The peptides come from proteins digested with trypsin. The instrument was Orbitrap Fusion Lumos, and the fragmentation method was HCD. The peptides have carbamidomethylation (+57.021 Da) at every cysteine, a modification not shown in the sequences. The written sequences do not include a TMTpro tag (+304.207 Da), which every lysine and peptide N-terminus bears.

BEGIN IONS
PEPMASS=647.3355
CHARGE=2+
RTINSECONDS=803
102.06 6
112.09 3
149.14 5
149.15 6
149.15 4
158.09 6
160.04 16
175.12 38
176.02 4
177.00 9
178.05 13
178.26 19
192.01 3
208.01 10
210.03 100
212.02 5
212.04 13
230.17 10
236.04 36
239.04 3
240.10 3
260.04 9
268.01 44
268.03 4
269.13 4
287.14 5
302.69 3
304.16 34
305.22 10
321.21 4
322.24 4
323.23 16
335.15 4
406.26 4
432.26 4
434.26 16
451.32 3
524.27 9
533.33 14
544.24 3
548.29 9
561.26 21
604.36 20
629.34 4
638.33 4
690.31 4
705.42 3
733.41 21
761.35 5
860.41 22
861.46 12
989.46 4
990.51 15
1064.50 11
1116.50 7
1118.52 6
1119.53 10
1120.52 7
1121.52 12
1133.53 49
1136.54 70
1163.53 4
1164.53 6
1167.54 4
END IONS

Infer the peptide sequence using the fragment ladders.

In neutral form, the 2+ precursor at m/z 647.3355 has a mass of 1292.656 Da.

For the y series, read from the C-terminus and start from water plus a proton (19.018):
y1 175.12: +156.10 = R
y2 304.16: +129.04 = E
y4 561.26: +257.10 = a gap that could be A + W, or C(+57.02) + P, or E + Q
y5 690.31: +129.05 = E
y6 761.35: +71.04 = A
y7 860.41: +99.06 = V
Delta mass, final y ion to intact peptide (MH+): 433.25 = E with the terminal +304.21

b series, N-terminal residue first, counted from a proton (1.007):
b1 434.26: +433.25 = E with the terminal +304.21
b2 533.33: +99.07 = V
b3 604.36: +71.03 = A
b4 733.41: +129.05 = E
b5 861.46: +128.05 = Q
b6 990.51: +129.05 = E
Last b ion to whole peptide (MH+, less water): 285.14 = a gap that could be E + R, or V + W

For the matched peptide, EVAEQEER, the calculated mass is 1292.653 Da.

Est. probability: 99%
Annotation: 102.06 (imm E), 112.09 (imm R-17), 158.09 (y1-17), 175.12 (y1), 287.14 (y2-17), 304.16 (y2), 305.22 (cleaved tag), 406.26 (a1), 434.26 (b1), 533.33 (b2), 544.24 (y4-17), 561.26 (y4), 604.36 (b3), 638.33 (p-18^2), 690.31 (y5), 705.42 (a4), 733.41 (b4), 761.35 (y6), 860.41 (y7), 861.46 (b5), 990.51 (b6)